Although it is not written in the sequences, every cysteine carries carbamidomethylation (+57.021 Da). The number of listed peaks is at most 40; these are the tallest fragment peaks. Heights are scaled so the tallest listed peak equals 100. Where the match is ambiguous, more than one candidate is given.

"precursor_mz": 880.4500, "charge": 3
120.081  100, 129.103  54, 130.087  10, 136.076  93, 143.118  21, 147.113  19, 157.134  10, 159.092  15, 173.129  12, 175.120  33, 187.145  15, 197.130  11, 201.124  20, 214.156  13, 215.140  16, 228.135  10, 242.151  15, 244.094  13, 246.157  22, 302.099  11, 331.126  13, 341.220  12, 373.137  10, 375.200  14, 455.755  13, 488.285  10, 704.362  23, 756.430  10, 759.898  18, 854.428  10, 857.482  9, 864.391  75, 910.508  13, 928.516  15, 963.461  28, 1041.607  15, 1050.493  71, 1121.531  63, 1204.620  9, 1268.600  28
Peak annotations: 175.120 -> y1 +R, 246.157 -> y2 +A, 375.200 -> y3 +E, 488.285 -> y4 +L, 704.362 -> y6 +SE, 864.391 -> y7 +C, 963.461 -> y8 +V, 1050.493 -> y9 +S, 1121.531 -> y10 +A, 1268.600 -> y11 +F, 242.151 -> b2 +QL, 341.220 -> b3 +V, 756.430 -> b7, 857.482 -> b8 +T, 928.516 -> b9 +A, 1041.607 -> b10 +L, 910.508 -> b9-H2O, 214.156 -> a2, 173.129 -> int(TV-CO), 201.124 -> int(TV), 228.135 -> int(VQ), 244.094 -> int(DQ), 331.126 -> int(SDQ), 120.081 -> F immonium
Leading candidate: QLVQSTVTALSDQFASVCSELEAR
Probability correct: 99%
Modified residues: only the fixed ones
Elemental formula: C111H183N31O41S
Calculated monoisotopic mass: 2638.2908 Da
Intensity explained: 66%
Cleavages seen: 16 of 23
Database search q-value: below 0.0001
Measured neutral mass: 2638.328 Da

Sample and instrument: Material from Bombyx mori was analysed. Sample conditions: extract: HILIC glycopeptide enrichment, trypsin in-solution digest. Protease used: trypsin. Fragment spectra were generated by HCD and measured on Q Exactive HF.